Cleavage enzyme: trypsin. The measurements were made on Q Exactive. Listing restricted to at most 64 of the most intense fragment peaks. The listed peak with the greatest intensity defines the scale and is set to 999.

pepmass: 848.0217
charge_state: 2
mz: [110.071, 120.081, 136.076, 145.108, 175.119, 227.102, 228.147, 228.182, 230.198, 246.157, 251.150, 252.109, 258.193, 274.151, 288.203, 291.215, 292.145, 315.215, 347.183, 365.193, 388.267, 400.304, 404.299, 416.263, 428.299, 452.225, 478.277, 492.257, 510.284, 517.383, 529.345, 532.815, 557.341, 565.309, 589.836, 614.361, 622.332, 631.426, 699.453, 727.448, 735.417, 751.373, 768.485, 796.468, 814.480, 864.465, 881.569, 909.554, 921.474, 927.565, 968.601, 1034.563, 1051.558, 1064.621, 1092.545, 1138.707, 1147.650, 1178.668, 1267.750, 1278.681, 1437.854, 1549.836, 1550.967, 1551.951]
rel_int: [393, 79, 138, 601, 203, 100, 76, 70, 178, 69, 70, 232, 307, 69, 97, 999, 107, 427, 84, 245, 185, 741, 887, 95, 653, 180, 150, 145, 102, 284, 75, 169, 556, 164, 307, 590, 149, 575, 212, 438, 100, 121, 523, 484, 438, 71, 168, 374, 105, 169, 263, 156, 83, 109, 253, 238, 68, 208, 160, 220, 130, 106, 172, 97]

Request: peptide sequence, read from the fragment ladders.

Precursor m/z 848.0217 at 2+ works out to 1694.029 Da neutral mass.

The y series is read from the C-terminus and starts from water plus a proton (19.018):
y1 291.215: +272.197 = K(+144.10)
y2 404.299: +113.084 = L/I
y3 517.383: +113.084 = L/I
y4 631.426: +114.043 = N
y5 768.485: +137.059 = H
y6 881.569: +113.084 = L/I
y7 968.601: +87.032 = S
y9 1138.707: +170.106 = a gap, perhaps A + V, or G + L/I
y10 1267.750: +129.043 = E
y12 1437.854: +170.104 = a gap, perhaps A + V, or G + L/I
MH+ minus the last y ion: 257.18 = L/I with the terminal +144.10

b series, N-terminal residue first, counted from a proton (1.007):
b1 258.193: +257.186 = L/I with the terminal +144.10
b2 315.215: +57.022 = G
b3 428.299: +113.084 = L/I
b4 557.341: +129.042 = E
b5 614.361: +57.020 = G
b6 727.448: +113.087 = L/I
b7 814.480: +87.032 = S
b8 927.565: +113.085 = L/I
b9 1064.621: +137.056 = H
b10 1178.668: +114.047 = N
Between the last b ion and the whole peptide (MH+ - H2O): 498.36 = a gap (residues unknown)

The assignment is (itraq4)-LGIEGLSLHNILK(itraq4), and calculation gives its mass as 1694.033 Da. These steps cannot tell L from I.

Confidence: 99%
Ion assignments: 291.215 y1, 404.299 y2, 400.304 a3, 428.299 b3, 145.108 whole tag, 614.361 b5, 631.426 y4, 557.341 b4, 768.485 y5, 796.468 b7-18, 727.448 b6, 814.480 b7, 315.215 b2, 110.071 imm. H, 909.554 b8-18, 258.193 b1, 589.836 b10^2, 517.383 y3, 968.601 y7, 365.193 internal LHN, 1138.707 y9, 252.109 internal HN, 699.453 a6, 1178.668 b10, 452.225 internal SLHN, 230.198 a1, 927.565 b8, 532.815 b9^2, 881.569 y6, 1267.750 y10, 478.277 internal LHNI, 1437.854 y12, 1064.621 b9, 529.345 a4, 251.150 internal LH